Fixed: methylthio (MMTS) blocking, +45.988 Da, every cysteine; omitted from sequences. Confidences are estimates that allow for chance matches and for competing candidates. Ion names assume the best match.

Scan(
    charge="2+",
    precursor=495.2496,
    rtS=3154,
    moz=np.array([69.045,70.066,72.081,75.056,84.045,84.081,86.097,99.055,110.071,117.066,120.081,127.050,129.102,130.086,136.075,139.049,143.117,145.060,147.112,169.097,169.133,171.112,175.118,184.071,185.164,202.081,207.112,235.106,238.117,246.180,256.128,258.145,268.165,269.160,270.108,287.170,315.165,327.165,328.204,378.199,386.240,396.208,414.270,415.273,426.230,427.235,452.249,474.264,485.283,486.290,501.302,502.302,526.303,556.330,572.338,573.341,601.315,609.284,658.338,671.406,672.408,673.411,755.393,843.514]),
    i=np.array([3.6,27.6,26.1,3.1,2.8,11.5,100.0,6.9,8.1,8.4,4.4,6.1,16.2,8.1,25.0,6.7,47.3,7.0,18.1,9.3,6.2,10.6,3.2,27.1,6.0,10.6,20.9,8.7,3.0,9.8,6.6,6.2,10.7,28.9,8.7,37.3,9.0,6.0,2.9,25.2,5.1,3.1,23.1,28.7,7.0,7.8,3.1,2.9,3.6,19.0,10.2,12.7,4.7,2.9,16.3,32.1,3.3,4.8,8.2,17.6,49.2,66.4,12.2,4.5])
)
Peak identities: 147.112 = y1 | 486.290 = y4 | 601.315 = y5 | 658.338 = y6 | 755.393 = y7 | 378.199 = y7 2+ | 235.106 = b2 | 129.102 = y1-H2O | 130.086 = y1-NH3 | 258.145 = y2-H2O | 207.112 = a2 | 270.108 = int. PGD | 609.284 = int. PGDPIE | 70.066 = imm P | 84.045 = imm E-H2O | 84.081 = imm K-NH3 | 86.097 = imm L/I | 136.075 = imm Y
ID: YAPGDPIEK 99%
Modifications: none
Formula: C45H68N10O15
Monoisotopic mass: 988.4866 Da
Precursor error: -1.9 ppm
Matched intensity: 35%
Bonds covered: 5 of 8
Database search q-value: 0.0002
Protein: RNA cytidine acetyltransferase (KRE33, P53914)
Protein positions: 476-484
Organism: Saccharomyces cerevisiae
Measured neutral mass: 988.485 Da

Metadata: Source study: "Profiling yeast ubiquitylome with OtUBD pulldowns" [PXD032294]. The origin of the sample is Saccharomyces cerevisiae. The sample: material: whole cell lysate, affinity pulldown eluate; medium: YPD; time: mid-exponential phase. Digestion enzyme: trypsin. For these measurements the instrument was Q Exactive.